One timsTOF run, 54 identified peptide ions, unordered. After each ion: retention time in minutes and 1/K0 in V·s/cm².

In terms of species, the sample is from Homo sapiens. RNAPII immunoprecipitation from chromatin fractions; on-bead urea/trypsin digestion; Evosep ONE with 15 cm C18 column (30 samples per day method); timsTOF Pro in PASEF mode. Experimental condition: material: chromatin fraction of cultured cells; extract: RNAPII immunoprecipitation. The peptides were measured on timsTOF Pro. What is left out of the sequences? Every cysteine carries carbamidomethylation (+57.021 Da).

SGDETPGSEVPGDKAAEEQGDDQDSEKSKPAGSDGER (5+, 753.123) RT 10.3 min; 1/K0 = 0.917
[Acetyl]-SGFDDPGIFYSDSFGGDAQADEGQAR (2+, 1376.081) RT 40.2 min; 1/K0 = 1.293
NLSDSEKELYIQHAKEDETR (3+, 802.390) RT 16.0 min; 1/K0 = 0.982
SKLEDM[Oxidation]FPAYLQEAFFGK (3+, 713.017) RT 41.3 min; 1/K0 = 0.934
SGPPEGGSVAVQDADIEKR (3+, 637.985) RT 15.8 min; 1/K0 = 0.863
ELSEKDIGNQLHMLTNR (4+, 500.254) RT 27.2 min; 1/K0 = 0.818
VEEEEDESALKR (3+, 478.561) RT 9.6 min; 1/K0 = 0.752
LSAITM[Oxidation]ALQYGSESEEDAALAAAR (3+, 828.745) RT 35.5 min; 1/K0 = 1.056
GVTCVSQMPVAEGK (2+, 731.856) RT 17.8 min; 1/K0 = 0.948
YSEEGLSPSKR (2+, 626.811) RT 9.6 min; 1/K0 = 0.890
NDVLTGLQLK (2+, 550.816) RT 27.5 min; 1/K0 = 0.855
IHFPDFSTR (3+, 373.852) RT 24.9 min; 1/K0 = 0.727
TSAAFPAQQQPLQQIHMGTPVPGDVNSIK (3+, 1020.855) RT 29.7 min; 1/K0 = 1.026
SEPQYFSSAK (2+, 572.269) RT 14.5 min; 1/K0 = 0.845
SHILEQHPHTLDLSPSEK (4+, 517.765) RT 15.4 min; 1/K0 = 0.842
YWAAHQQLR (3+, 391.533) RT 12.5 min; 1/K0 = 0.766
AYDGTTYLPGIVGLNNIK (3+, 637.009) RT 36.6 min; 1/K0 = 0.919
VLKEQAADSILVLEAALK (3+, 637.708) RT 38.3 min; 1/K0 = 0.835
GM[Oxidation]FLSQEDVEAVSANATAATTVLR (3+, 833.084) RT 36.6 min; 1/K0 = 1.079
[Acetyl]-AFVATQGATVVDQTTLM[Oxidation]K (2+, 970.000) RT 35.1 min; 1/K0 = 1.226
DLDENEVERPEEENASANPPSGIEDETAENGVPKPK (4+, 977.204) RT 20.3 min; 1/K0 = 1.008
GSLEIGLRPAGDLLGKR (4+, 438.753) RT 26.2 min; 1/K0 = 0.779
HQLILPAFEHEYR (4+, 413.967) RT 24.0 min; 1/K0 = 0.754
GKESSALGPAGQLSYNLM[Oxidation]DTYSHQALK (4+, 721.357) RT 26.7 min; 1/K0 = 0.913
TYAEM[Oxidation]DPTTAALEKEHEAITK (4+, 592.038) RT 19.2 min; 1/K0 = 0.828
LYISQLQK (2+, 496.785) RT 20.2 min; 1/K0 = 0.824
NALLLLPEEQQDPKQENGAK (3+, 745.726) RT 25.9 min; 1/K0 = 0.924
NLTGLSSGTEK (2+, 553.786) RT 13.2 min; 1/K0 = 0.848
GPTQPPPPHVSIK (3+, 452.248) RT 13.9 min; 1/K0 = 0.745
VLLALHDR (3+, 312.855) RT 16.9 min; 1/K0 = 0.701
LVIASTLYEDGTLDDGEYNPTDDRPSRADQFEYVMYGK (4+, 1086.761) RT 34.7 min; 1/K0 = 1.014
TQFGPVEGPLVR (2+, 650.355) RT 26.5 min; 1/K0 = 0.917
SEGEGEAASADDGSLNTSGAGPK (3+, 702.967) RT 12.9 min; 1/K0 = 0.921
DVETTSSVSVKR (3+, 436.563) RT 9.9 min; 1/K0 = 0.749
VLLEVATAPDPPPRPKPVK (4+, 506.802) RT 20.0 min; 1/K0 = 0.795
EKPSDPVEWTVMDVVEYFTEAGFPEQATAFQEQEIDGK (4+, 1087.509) RT 42.9 min; 1/K0 = 1.013
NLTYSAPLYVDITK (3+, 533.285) RT 32.3 min; 1/K0 = 0.803
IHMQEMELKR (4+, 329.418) RT 14.1 min; 1/K0 = 0.668
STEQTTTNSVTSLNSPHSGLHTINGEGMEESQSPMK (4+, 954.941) RT 20.3 min; 1/K0 = 0.954
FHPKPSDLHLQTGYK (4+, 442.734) RT 15.7 min; 1/K0 = 0.793
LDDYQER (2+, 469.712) RT 8.6 min; 1/K0 = 0.794
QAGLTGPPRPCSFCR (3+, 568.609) RT 17.1 min; 1/K0 = 0.806
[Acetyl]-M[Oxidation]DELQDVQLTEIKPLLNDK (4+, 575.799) RT 41.0 min; 1/K0 = 0.772
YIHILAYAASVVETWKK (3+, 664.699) RT 41.1 min; 1/K0 = 0.946
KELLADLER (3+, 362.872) RT 19.9 min; 1/K0 = 0.686
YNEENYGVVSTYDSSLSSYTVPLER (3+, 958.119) RT 34.4 min; 1/K0 = 1.016
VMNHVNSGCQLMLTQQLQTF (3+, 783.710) RT 34.0 min; 1/K0 = 0.898
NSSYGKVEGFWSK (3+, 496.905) RT 21.3 min; 1/K0 = 0.727
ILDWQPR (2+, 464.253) RT 23.3 min; 1/K0 = 0.802
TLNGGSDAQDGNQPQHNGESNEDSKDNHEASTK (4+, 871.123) RT 6.0 min; 1/K0 = 0.871
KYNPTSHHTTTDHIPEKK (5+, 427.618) RT 5.7 min; 1/K0 = 0.738
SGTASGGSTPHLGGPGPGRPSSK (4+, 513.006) RT 9.2 min; 1/K0 = 0.811
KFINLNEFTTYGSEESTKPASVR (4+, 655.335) RT 26.7 min; 1/K0 = 0.899
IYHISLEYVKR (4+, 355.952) RT 20.9 min; 1/K0 = 0.696